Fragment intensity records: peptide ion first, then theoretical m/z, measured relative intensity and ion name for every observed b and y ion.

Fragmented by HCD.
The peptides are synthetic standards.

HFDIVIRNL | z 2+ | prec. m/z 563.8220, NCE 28
1) 132.102		1.1 "y_1"
2) 246.145		1.2 "y_2"
3) 285.135		65.2 "b_2"
4) 400.162		14.1 "b_3"
5) 402.246		6.4 "y_3"
6) 441.253		6.5 "b_7^2+"
7) 495.293		0.5 "y_8^2+"
8) 498.275		6.6 "b_8^2+"
9) 513.246		10.7 "b_4"
10) 515.330		10.7 "y_4"
11) 612.314		7.4 "b_5"
12) 614.398		21.4 "y_5"
13) 725.398		2.7 "b_6"
14) 727.482		24.5 "y_6"
15) 842.509		100.0 "y_7"
16) 881.499		0.5 "b_7"
17) 989.578		67.5 "y_8"

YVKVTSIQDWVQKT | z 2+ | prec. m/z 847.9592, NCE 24
1) 120.066		0.5 "y_1"
2) 248.160		39.6 "y_2"
3) 263.139		19.0 "b_2"
4) 376.219		26.1 "y_3"
5) 391.234		23.5 "b_3"
6) 475.287		15.3 "y_4"
7) 490.302		66.0 "b_4"
8) 517.779		1.0 "b_9^2+"
9) 591.350		20.1 "b_5"
10) 610.819		3.0 "b_10^2+"
11) 660.353		5.2 "b_11^2+"
12) 661.367		25.3 "y_5"
13) 678.382		6.4 "b_6"
14) 716.893		100.0 "y_12^2+"
15) 724.383		3.1 "b_12^2+"
16) 766.428		9.0 "y_13^2+"
17) 776.394		12.0 "y_6"
18) 788.430		19.4 "b_13^2+"
19) 791.466		13.3 "b_7"
20) 904.452		17.6 "y_7"
21) 919.525		6.6 "b_8"
22) 1017.536		8.6 "y_8"
23) 1034.552		15.1 "b_9"
24) 1104.568		20.8 "y_9"
25) 1205.616		54.1 "y_10"
26) 1220.631		7.7 "b_10"
27) 1304.684		31.1 "y_11"
28) 1319.699		16.4 "b_11"
29) 1432.779		9.5 "y_12"
30) 1447.758		15.4 "b_12"

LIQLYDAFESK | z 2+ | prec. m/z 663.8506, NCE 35
1) 147.113		33.5 "y_1"
2) 227.175		82.1 "b_2"
3) 234.145		53.0 "y_2"
4) 355.234		88.6 "b_3"
5) 363.187		28.8 "y_3"
6) 430.195		7.9 "y_7^2+"
7) 468.318		9.8 "b_4"
8) 510.256		40.9 "y_4"
9) 581.293		58.4 "y_5"
10) 696.320		57.0 "y_6"
11) 859.383		100.0 "y_7"
12) 972.467		65.5 "y_8"
13) 1100.526		51.4 "y_9"

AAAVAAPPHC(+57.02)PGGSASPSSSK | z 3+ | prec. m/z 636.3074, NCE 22
1) 143.081		7.3 "b_2"
2) 147.113		0.8 "y_1"
3) 214.119		21.0 "b_3"
4) 313.187		21.1 "b_4"
5) 384.224		15.1 "b_5"
6) 455.261		15.8 "b_6"
7) 481.233		1.4 "y_11^2+"
8) 505.262		1.6 "y_5"
9) 550.769		0.6 "b_12^2+"
10) 561.248		1.2 "y_12^2+"
11) 579.280		1.5 "b_13^2+"
12) 592.294		2.0 "y_6"
13) 622.796		0.9 "b_14^2+"
14) 629.778		1.6 "y_13^2+"
15) 663.331		1.5 "y_7"
16) 678.304		2.9 "y_14^2+"
17) 726.830		100.0 "y_15^2+"
18) 750.357		1.5 "b_17^2+"
19) 750.363		1.5 "y_8"
20) 762.349		40.9 "y_16^2+"
21) 797.868		66.7 "y_17^2+"
22) 847.402		15.2 "y_18^2+"
23) 882.920		8.6 "y_19^2+"
24) 961.458		2.1 "y_11"

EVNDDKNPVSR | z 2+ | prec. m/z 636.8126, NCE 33
1) 175.119		19.6 "y_1"
2) 229.118		12.6 "b_2"
3) 262.151		20.2 "y_2"
4) 408.222		8.6 "y_7^2+"
5) 458.272		100.0 "y_4"
6) 465.736		12.1 "y_8^2+"
7) 522.757		91.5 "y_9^2+"
8) 572.315		73.2 "y_5"
9) 700.410		50.8 "y_6"
10) 815.437		30.2 "y_7"
11) 930.464		45.8 "y_8"
12) 1044.507		64.6 "y_9"

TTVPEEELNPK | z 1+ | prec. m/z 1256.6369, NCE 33
1) 147.113		3.2 "y_1"
2) 203.103		3.5 "b_2"
3) 244.166		37.9 "y_2"
4) 358.208		49.6 "y_3"
5) 471.293		29.8 "y_4"
6) 600.335		24.3 "y_5"
7) 657.309		3.9 "b_6"
8) 729.378		16.9 "y_6"
9) 786.352		12.1 "b_7"
10) 899.436		13.9 "b_8"
11) 955.473		100.0 "y_8"
12) 1013.479		12.8 "b_9"
13) 1054.542		12.9 "y_9"

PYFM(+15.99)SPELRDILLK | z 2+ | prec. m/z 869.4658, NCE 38
1) 147.113		52.1 "y_1"
2) 260.197		34.6 "y_2"
3) 261.123		100.0 "b_2"
4) 408.192		29.4 "b_3"
5) 626.787		10.1 "b_10^2+"
6) 870.577		10.4 "y_7"
7) 1096.672		45.3 "y_9"
8) 1183.704		34.2 "y_10"